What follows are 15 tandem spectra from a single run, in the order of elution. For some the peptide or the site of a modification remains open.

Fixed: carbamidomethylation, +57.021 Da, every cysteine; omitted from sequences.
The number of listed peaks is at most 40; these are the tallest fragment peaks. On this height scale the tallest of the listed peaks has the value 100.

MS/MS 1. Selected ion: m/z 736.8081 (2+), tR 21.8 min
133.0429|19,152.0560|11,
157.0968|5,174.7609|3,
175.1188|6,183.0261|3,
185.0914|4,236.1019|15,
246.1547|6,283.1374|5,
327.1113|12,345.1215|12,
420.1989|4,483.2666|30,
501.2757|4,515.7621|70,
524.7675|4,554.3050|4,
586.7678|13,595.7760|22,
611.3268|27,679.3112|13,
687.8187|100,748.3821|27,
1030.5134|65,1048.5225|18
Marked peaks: 175.1188 y1 +R, 246.1547 y2 +A, 185.0914 b2 +SP, 345.1215 b3 +C, 483.2666 y5-98, 554.3050 y6-98, 611.3268 y7-98, 748.3821 y8-98, 1030.5134 y11-98, 515.7621 y11-98^2+, 595.7760 y12-98^2+, 327.1113 b3-18, 157.0968 a2, 687.8187 prec-98^2+, 283.1374 internal PGQ, 420.1989 internal PGQH, 133.0429 imm C(cam)
Possible identities:
1. SPCPGQHGAPAS(ph)AR, secure, 99%
Taxon: Homo sapiens
Order not shown by the fragments: S1-P2, P4-S12

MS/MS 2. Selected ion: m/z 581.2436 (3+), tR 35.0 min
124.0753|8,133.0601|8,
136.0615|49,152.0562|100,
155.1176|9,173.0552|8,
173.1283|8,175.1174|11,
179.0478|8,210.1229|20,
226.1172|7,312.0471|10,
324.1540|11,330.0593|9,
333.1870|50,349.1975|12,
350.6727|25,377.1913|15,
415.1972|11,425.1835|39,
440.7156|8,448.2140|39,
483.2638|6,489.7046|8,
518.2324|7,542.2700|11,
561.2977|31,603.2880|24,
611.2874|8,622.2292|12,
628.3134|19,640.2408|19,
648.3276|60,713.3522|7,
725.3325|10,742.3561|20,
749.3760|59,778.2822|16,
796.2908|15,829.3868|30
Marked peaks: 175.1174 y1 +R, 333.1870 y3 +GT, 448.2140 y4 +D, 561.2977 y5 +L, 648.3276 y6 +S, 749.3760 y7 +T, 640.2408 b6, 542.2700 b6-98, 622.2292 b6-18, 796.2908 b8-98
Possible identities:
1. S(ph)RTASGS(ph)SVTSLDGTR, outside chance, 25%
2. SRT(ph)ASGS(ph)SVTSLDGTR, outside chance, 15%
3. SRTAS(ph)GS(ph)SVTSLDGTR, outside chance, 15%
4. S(ph)RTASGSS(ph)VTSLDGTR, outside chance, 10%
Localization is not certain.

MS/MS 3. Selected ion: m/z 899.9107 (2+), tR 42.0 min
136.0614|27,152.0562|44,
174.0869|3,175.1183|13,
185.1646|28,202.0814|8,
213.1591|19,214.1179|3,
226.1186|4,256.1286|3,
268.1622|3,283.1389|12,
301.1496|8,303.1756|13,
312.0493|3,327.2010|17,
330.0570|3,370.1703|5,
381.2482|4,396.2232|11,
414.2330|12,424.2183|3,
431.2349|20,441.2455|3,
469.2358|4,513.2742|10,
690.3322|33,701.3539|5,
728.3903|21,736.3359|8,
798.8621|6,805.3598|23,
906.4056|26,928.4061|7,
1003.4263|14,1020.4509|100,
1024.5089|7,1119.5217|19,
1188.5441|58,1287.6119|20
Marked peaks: 175.1183 y1 +R, 303.1756 y2 +Q, 431.2349 y3 +Q, 690.3322 y5 +CV, 805.3598 y6 +D, 906.4056 y7 +T, 1020.4509 y8 +N, 1119.5217 y9 +V, 213.1591 b2 +LV, 327.2010 b3 +N, 414.2330 b4 +S, 513.2742 y4-17, 1003.4263 y8-17, 1188.5441 y10-98, 1287.6119 y11-98, 396.2232 b4-18, 185.1646 a2, 174.0869 internal NS-28, 202.0814 internal NS, 214.1179 internal VN, 283.1389 internal VNS-18, 301.1496 internal VNS
Possible identities:
1. LVNSVS(ph)VNTDCVQQR, secure, 99%
Taxon: Homo sapiens
Order not shown by the fragments: L1-V2, V5-S6, C11-V12

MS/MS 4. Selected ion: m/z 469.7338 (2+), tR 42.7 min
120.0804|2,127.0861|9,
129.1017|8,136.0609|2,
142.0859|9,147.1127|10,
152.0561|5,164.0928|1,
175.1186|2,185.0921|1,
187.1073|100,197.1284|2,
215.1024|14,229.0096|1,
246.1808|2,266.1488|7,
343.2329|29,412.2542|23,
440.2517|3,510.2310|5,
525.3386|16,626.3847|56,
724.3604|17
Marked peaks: 147.1127 y1 +K, 246.1808 y2 +V, 343.2329 y3 +P, 510.2310 y4 +S(ph), 724.3604 y6 +TL, 215.1024 b2 +DV, 129.1017 y1-18, 412.2542 y4-98, 525.3386 y5-98, 626.3847 y6-98, 187.1073 a2, 197.1284 internal PV
Possible identities:
1. DVTLS(ph)PVK, secure, 99%
Taxon: Homo sapiens
Order not shown by the fragments: D1-V2, T3-L4

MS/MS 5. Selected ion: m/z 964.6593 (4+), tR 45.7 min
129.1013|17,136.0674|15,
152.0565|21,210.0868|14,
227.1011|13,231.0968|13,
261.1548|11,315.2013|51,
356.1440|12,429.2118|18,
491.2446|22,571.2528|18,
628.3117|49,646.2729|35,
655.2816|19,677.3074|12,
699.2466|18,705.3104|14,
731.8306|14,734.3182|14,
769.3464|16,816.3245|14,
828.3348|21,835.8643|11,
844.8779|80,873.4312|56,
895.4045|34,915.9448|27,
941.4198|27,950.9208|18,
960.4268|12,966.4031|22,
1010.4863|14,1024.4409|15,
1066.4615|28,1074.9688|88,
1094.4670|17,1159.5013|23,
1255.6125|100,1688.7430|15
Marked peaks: 261.1548 y2 +NK, 491.2446 y4 +TE, 677.3074 y6 +AD, 873.4312 y8 +PV, 1010.4863 y9 +H, 731.8306 y13^2+, 1688.7430 y15 +PE, 844.8779 y15^2+, 895.4045 y16^2+ +T, 1024.4409 y18^2+ +EE, 1074.9688 y19^2+ +T, 769.3464 b6, 129.1013 y1-18, 835.8643 y15-18^2+, 950.9208 y17-18^2+, 1066.4615 y19-17^2+, 227.1011 internal PE, 231.0968 internal TE
Possible identities:
1. QISYNYS(ph)DLDQSNVTEETPEGEEHHPVADTENK, outside chance, 30%
2. QISYNYSDLDQS(ph)NVTEETPEGEEHHPVADTENK, outside chance, 25%
3. QIS(ph)YNYSDLDQSNVTEETPEGEEHHPVADTENK, outside chance, 15%
4. QISY(ph)NYSDLDQSNVTEETPEGEEHHPVADTENK, outside chance, 10%
Localization is not certain.

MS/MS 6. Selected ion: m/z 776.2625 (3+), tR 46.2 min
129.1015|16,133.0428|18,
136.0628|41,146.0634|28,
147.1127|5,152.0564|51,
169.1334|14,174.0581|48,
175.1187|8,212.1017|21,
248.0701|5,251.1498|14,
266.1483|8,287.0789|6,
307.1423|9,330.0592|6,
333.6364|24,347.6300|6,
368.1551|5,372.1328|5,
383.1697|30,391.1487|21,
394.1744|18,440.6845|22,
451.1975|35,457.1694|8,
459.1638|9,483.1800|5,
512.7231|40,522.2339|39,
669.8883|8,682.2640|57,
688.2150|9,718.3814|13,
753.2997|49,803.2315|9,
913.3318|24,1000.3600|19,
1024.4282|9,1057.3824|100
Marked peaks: 147.1127 y1 +K, 307.1423 y2 +C, 394.1744 y3 +S, 451.1975 y4 +G, 522.2339 y5 +A, 682.2640 y6 +C, 753.2997 y7 +A, 913.3318 y8 +C, 457.1694 y8^2+, 1000.3600 y9 +S, 1057.3824 y10 +G, 174.0581 b1 +(ac)-M, 129.1015 y1-18, 146.0634 a1, 212.1017 internal PN, 248.0701 internal CS, 372.1328 internal PNC, 459.1638 internal PNCS, 133.0428 imm C(cam)
Possible identities:
1. (ac)-MDPNCSCS(ph)PVGSCACAGSCK, probable, 85%
2. (ac)-MDPNCS(ph)CSPVGSCACAGSCK, outside chance, 15%
Localization is not certain.
Taxon: Homo sapiens
Order not shown by the fragments: D2-V10

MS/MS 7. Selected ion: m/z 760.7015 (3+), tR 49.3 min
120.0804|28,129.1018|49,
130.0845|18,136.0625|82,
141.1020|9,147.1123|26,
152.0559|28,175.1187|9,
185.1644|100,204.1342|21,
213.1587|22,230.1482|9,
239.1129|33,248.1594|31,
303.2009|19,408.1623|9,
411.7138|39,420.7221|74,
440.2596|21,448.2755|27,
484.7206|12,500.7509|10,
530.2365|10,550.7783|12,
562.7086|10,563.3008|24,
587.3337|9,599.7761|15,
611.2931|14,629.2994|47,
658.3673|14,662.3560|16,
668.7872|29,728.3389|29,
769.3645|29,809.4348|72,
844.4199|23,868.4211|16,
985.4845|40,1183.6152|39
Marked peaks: 147.1123 y1 +K, 248.1594 y2 +T, 448.2755 y4 +SL, 563.3008 y5 +D, 809.4348 y7 +FV, 1183.6152 y11, 213.1587 b2 +LV, 484.7206 b8^2+, 129.1018 y1-18, 130.0845 y1-17, 230.1482 y2-18, 985.4845 y18-98^2+, 550.7783 b10-98^2+, 185.1644 a2, 120.0804 imm F
Possible identities:
1. LVSNHS(ph)LHETSSVFVDSLTK, uncertain, 50%
2. LVS(ph)NHSLHETSSVFVDSLTK, uncertain, 40%
Localization is not certain.
Taxon: Homo sapiens

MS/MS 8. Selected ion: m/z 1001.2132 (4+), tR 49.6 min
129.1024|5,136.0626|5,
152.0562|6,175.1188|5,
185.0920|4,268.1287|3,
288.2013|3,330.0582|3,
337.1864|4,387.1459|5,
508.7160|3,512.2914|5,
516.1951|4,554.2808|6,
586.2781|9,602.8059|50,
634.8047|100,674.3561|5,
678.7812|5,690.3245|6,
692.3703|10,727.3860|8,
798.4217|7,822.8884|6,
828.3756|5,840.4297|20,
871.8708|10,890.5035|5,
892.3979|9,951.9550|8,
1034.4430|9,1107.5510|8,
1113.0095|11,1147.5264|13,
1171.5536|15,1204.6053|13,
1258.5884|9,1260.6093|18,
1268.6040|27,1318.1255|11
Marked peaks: 175.1188 y1 +R, 288.2013 y2 +L, 512.2914 y4 +SH, 727.3860 y6 +SQ, 798.4217 y7 +A, 1171.5536 y10 +PM(ox)E, 586.2781 y10^2+, 1268.6040 y11 +P, 634.8047 y11^2+, 892.3979 y16^2+, 1113.0095 y21^2+, 1107.5510 y10-64, 554.2808 y10-64^2+, 1204.6053 y11-64, 602.8059 y11-64^2+, 690.3245 y12-18^2+, 840.4297 b15-98^2+, 185.0920 internal SP, 516.1951 internal PSSDE
Possible identities:
1. NS(ph)PVTKT(ph)PPRDLPTIPGVTSPSSDEPPM(ox)EASQSHLR, uncertain, 60%
2. NS(ph)PVT(ph)KTPPRDLPTIPGVTSPSSDEPPM(ox)EASQSHLR, outside chance, 10%
3. NS(ph)PVTKTPPRDLPT(ph)IPGVTSPSSDEPPM(ox)EASQSHLR, outside chance, 10%
Localization is not certain.

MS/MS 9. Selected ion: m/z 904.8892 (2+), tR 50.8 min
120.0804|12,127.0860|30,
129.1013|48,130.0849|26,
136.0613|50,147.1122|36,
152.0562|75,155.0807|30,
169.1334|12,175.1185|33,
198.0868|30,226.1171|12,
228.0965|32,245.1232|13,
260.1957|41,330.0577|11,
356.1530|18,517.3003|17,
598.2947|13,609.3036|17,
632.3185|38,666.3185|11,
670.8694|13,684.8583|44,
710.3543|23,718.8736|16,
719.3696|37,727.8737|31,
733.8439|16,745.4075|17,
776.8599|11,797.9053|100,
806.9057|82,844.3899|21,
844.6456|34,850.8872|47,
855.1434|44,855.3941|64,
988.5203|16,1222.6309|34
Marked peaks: 147.1122 y1 +K, 260.1957 y2 +L, 517.3003 y4 +QE, 632.3185 y5 +D, 745.4075 y6 +L, 988.5203 y8 +DK, 129.1013 y1-18, 130.0849 y1-17, 733.8439 y12-17^2+, 776.8599 y13-98^2+, 228.0965 b3-98, 356.1530 b4-98
Possible identities:
1. SAS(ph)QS(ph)SLDKLDQELK, outside chance, 35%
2. SAS(ph)QSS(ph)LDKLDQELK, outside chance, 35%
3. SASQS(ph)S(ph)LDKLDQELK, outside chance, 15%
4. S(ph)ASQS(ph)SLDKLDQELK, outside chance, 10%
Localization is not certain.
Taxon: Homo sapiens

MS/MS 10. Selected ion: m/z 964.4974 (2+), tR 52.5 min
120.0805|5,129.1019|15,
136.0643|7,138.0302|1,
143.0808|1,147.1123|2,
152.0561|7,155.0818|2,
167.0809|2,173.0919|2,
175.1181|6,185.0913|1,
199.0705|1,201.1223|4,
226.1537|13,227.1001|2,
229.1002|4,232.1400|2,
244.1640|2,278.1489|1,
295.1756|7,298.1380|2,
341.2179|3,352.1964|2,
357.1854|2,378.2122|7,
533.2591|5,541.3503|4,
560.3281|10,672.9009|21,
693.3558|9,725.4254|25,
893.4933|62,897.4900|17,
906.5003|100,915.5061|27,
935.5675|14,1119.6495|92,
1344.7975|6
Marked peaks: 175.1181 y1 +R, 232.1400 y2 +G, 541.3503 y5 +PVL, 725.4254 y7 +PS, 935.5675 y9 +PI, 1119.6495 y11 +PS, 560.3281 y11^2+, 1344.7975 y13 +PK, 672.9009 y13^2+, 298.1380 b3-18, 201.1223 a2, 915.5061 prec-98^2+, 167.0809 internal PS-18, 185.0913 internal PS, 226.1537 internal PK
Possible identities:
1. DLSTS(ph)PKPSPIPSPVLGR, uncertain, 45%
2. DLS(ph)TSPKPSPIPSPVLGR, outside chance, 35%
3. DLST(ph)SPKPSPIPSPVLGR, outside chance, 10%
Localization is not certain.
Taxon: Homo sapiens

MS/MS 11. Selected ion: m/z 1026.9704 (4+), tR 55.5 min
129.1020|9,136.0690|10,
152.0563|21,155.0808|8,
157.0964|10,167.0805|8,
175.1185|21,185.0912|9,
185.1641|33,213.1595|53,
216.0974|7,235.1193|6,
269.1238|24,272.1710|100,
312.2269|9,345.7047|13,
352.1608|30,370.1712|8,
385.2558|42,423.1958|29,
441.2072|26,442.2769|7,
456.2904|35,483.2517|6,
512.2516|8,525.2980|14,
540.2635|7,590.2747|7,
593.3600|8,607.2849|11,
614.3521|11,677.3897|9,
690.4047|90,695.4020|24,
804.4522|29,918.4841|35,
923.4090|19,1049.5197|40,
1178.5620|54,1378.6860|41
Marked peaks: 175.1185 y1 +R, 272.1710 y2 +P, 385.2558 y3 +I, 593.3600 y5 +HA, 690.4047 y6 +P, 345.7047 y6^2+, 804.4522 y7 +N, 918.4841 y8 +N, 1049.5197 y9 +M, 1178.5620 y10 +E, 1378.6860 y12 +SL, 213.1595 b2 +IV, 312.2269 b3 +V, 525.2980 b6-98, 695.4020 b8-98, 185.1641 a2, 129.1020 internal VG-28, 155.0808 internal PG, 157.0964 internal VG, 167.0805 internal PS-18, 185.0912 internal PS, 216.0974 internal NT, 235.1193 internal PH, 269.1238 internal PGN, 370.1712 internal PGNT, 441.2072 internal PGNTA
Possible identities:
1. IVVGSS(ph)VAPGNTAPSPSSPTS(ph)PTSDATTSLEMNNPHAIPR, outside chance, 5%
2. IVVGSSVAPGNTAPS(ph)PSSPTS(ph)PTSDATTSLEMNNPHAIPR, outside chance, 5%
3. IVVGSS(ph)VAPGNTAPSPSS(ph)PTSPTSDATTSLEMNNPHAIPR, outside chance, 5%
4. IVVGS(ph)SVAPGNTAPSPSSPTS(ph)PTSDATTSLEMNNPHAIPR, outside chance, 5%
Localization is not certain.

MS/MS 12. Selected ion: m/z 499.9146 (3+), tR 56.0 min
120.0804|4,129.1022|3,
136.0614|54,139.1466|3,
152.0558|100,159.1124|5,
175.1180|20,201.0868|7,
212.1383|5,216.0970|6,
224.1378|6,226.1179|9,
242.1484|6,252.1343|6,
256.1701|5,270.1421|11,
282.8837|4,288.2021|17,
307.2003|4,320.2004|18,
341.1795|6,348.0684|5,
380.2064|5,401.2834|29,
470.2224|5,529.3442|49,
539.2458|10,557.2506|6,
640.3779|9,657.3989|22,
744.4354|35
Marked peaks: 175.1180 y1 +R, 288.2021 y2 +L, 401.2834 y3 +I, 529.3442 y4 +Q, 657.3989 y5 +Q, 744.4354 y6 +S, 640.3779 y5-17, 270.1421 b3-98, 341.1795 b4-98, 470.2224 b5-98, 557.2506 b6-98, 201.0868 internal AE, 216.0970 internal SQ, 242.1484 internal QI
Possible identities:
1. S(ph)TVAESVSQQILR, favoured, 65%
2. ST(ph)VAESVSQQILR, outside chance, 30%
Localization is not certain.
Taxon: Homo sapiens

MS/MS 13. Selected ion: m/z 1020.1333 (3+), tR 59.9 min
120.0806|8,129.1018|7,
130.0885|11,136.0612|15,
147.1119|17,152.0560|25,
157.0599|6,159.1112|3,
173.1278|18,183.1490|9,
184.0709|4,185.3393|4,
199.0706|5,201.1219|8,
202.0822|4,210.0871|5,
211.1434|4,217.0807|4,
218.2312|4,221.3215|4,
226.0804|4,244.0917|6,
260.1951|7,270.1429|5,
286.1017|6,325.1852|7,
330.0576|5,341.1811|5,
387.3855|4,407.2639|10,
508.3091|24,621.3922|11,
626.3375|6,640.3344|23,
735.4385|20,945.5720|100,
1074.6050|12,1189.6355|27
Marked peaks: 147.1119 y1 +K, 260.1951 y2 +I, 407.2639 y3 +F, 508.3091 y4 +T, 621.3922 y5 +L, 735.4385 y6 +N, 945.5720 y8 +PL, 1074.6050 y9 +E, 1189.6355 y10 +D, 129.1018 y1-18, 341.1811 b4-98, 173.1278 internal IS-28, 183.1490 internal PL-28, 184.0709 internal NS-18, 199.0706 internal SE-18, 201.1219 internal IS, 202.0822 internal NS, 211.1434 internal PL, 217.0807 internal SE, 226.0804 internal EN-18, 244.0917 internal EN, 325.1852 internal PLN, 120.0806 imm F
Possible identities:
1. ASS(ph)ISLDHNSVSSSSENSDEPLNLTFIK, outside chance, 15%
2. AS(ph)SISLDHNSVSSSSENSDEPLNLTFIK, outside chance, 10%
3. ASSISLDHNS(ph)VSSSSENSDEPLNLTFIK, outside chance, 10%
4. ASSISLDHNSVS(ph)SSSENSDEPLNLTFIK, outside chance, 10%
Localization is not certain.

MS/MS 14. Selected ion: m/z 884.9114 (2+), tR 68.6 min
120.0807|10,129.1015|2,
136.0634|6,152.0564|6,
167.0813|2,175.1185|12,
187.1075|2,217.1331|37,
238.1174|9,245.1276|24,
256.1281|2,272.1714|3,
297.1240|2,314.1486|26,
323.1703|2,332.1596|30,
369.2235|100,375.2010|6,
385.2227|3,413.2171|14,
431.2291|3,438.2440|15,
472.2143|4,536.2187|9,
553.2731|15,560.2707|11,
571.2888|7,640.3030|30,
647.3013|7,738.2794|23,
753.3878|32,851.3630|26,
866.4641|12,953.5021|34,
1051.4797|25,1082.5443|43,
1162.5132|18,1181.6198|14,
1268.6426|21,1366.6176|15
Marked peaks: 175.1185 y1 +R, 272.1714 y2 +P, 369.2235 y3 +P, 536.2187 y4 +S(ph), 738.2794 y6 +SD, 851.3630 y7 +L, 1051.4797 y9 +SL, 640.3030 y11^2+ +VE, 1366.6176 y12 +S, 256.1281 b3 +ASP, 438.2440 y4-98, 553.2731 y5-98, 753.3878 y7-98, 866.4641 y8-98, 953.5021 y9-98, 1082.5443 y10-98, 1162.5132 y10-18, 1181.6198 y11-98, 1268.6426 y12-98, 238.1174 b3-18, 472.2143 b5-18, 571.2888 b6-18, 187.1075 internal SV, 217.1331 internal PF-28, 245.1276 internal PF, 314.1486 internal SPF-18, 332.1596 internal SPF, 431.2291 internal PFSV, 560.2707 internal PFSVE, 647.3013 internal PFSVES, 120.0807 imm F
Possible identities:
1. ASPFSVESLLSDS(ph)PPR, secure, 99%
Taxon: Homo sapiens
Order not shown by the fragments: A1-P3, V6-E7, S8-L9, S11-D12

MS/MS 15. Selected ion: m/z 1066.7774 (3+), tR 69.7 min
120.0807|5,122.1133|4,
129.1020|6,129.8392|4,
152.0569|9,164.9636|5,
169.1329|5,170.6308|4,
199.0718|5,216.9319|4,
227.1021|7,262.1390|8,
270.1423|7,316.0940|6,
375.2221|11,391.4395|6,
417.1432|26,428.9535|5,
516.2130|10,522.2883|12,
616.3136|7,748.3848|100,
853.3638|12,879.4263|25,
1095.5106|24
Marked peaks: 262.1390 y2 +DK, 375.2221 y3 +L, 522.2883 y4 +F, 748.3848 y6 +PE, 879.4263 y7 +M, 129.1020 y1-18, 853.3638 y15-98^2+, 316.0940 b3-18, 417.1432 b4-18, 516.2130 b5-18, 227.1021 internal PE, 120.0807 imm F
Possible identities:
1. DSMTVSEVTASISSPS(ph)EEDASEMPEFLDK, uncertain, 55%
2. DSMTVSEVTASISS(ph)PSEEDASEMPEFLDK, outside chance, 15%
Localization is not certain.

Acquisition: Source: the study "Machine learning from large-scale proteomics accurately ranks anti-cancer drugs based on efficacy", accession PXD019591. The sample under study is from Homo sapiens. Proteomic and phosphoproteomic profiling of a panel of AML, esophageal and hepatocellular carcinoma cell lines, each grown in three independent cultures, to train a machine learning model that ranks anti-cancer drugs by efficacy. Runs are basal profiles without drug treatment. The sample: material: cancer cell line. Cleavage enzyme: trypsin. The experiment used Q Exactive Plus as its mass spectrometer.